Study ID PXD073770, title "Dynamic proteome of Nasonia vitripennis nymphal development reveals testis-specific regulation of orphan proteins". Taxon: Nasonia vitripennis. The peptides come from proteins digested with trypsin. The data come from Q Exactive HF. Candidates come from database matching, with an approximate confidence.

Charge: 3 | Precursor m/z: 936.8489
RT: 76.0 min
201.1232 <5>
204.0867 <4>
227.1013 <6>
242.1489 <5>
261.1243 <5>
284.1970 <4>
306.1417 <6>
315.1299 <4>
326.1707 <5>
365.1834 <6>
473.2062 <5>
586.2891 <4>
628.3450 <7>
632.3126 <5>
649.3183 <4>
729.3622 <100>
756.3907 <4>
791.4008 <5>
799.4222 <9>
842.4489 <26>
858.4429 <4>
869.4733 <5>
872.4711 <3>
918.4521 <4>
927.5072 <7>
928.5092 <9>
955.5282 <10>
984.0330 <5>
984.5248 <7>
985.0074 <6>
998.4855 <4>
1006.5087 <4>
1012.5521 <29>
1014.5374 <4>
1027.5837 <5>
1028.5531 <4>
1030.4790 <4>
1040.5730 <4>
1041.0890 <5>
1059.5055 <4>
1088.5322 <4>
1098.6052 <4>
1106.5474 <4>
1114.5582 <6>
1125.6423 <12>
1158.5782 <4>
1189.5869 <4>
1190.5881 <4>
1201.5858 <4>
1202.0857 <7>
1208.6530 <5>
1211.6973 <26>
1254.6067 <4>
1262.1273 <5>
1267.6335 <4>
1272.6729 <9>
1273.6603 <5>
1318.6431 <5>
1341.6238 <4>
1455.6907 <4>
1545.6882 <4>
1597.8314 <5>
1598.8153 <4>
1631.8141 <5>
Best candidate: IAVKDDKTGLGLPEVM(ox)LGLLPGGGGTQR, probable, 90%
Modified residues: oxidation on M16 | Formula: C122H210N34O39S | Calculated mass: 2807.5215 Da | Cleavages seen: 11 of 27 | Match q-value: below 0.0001 | Source protein: Trifunctional enzyme subunit alpha, mitochondrial (A0A7M7GF85) | Location: 161-188 | Measured neutral mass: 2807.525 Da | Residues whose order the peaks leave open: I1-V3, K4-G9, L10-G11, P13-V15, G22-R28
Peak identities: y7 at 632.3126, y8 at 729.3622, y8++ at 365.1834, y9 at 842.4489, y10 at 955.5282, y11 at 1012.5521, y12 at 1125.6423, y13 at 1272.6729, y16 at 1597.8314, y16++ at 799.4222, b3 at 284.1970, b9 at 928.5092, b11 at 1098.6052, b12 at 1211.6973, b18++ at 927.5072, b19++ at 984.0330, b20++ at 1040.5730, internal-PE at 227.1013, internal-M(ox)L at 261.1243, internal-PEV at 326.1707, internal-PEVM(ox) at 473.2062, internal-PEVM(ox)L at 586.2891